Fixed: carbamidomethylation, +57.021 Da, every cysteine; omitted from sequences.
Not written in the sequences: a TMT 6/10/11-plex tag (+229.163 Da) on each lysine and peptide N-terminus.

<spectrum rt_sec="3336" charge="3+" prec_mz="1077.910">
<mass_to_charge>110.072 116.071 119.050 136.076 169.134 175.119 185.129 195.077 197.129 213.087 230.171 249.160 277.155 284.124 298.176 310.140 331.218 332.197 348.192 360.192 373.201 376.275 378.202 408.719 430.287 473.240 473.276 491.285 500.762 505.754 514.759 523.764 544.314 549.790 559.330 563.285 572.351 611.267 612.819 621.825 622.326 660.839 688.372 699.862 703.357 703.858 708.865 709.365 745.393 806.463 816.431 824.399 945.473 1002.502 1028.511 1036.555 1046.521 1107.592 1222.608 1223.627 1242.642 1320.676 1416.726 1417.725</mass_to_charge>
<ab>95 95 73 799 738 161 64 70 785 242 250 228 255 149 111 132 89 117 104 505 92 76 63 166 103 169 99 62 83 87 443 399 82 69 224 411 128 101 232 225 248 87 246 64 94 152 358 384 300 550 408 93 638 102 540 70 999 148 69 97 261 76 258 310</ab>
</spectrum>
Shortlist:
1. TVEEGAETPVYLALLPPDATEPHGQLVR (0.99)
Modifications: only the fixed ones
Elemental formula: C142[13C]4H232N35[15N]O46
Monoisotopic mass: 3230.7026 Da
Explained intensity: 74%
Bond coverage: 16 of 27
Protein's organism: Mus musculus
Precursor neutral mass: 3230.708 Da
Ions assigned:
mz,ion
1046.521,b8
136.076,immonium Y
197.129,PV internal
169.134,PV-CO internal
945.473,b7
806.463,y7
1028.511,b8-H2O
360.192,PVY internal
816.431,b6
709.365,y13++ iso1
708.865,y13++
1417.725,y13 iso1
745.393,b5
1242.642,b10
1416.726,y13
277.155,YL internal
230.171,whole tag
688.372,b4
213.087,PD internal
249.160,YL-CO internal
559.330,b3
175.119,y1
284.124,PDA internal
1107.592,y10
310.140,PPD internal
572.351,y5
298.176,TPV internal
348.192,YLA internal
430.287,b2
611.267,PPDATE internal
473.276,PVYL internal
110.072,immonium H
331.218,b1
544.314,PVYLA internal
1036.555,y9
1222.608,y11
699.862,y13-H2O++
185.129,LA internal

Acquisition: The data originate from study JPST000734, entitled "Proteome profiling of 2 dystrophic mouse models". The sample material stems from Mus musculus. Recorded for this sample: strain: C57BL/6 background; material: tibialis anterior muscle; health: mixed: healthy and Duchenne muscular dystrophy models; time: 16 weeks of age; multiplexed genotypes: wild type, mdx, mdx52 (3 mice each); fraction: IEF fraction 30. Proteins were proteolysed with trypsin. Run on Q Exactive, fragmented with HCD.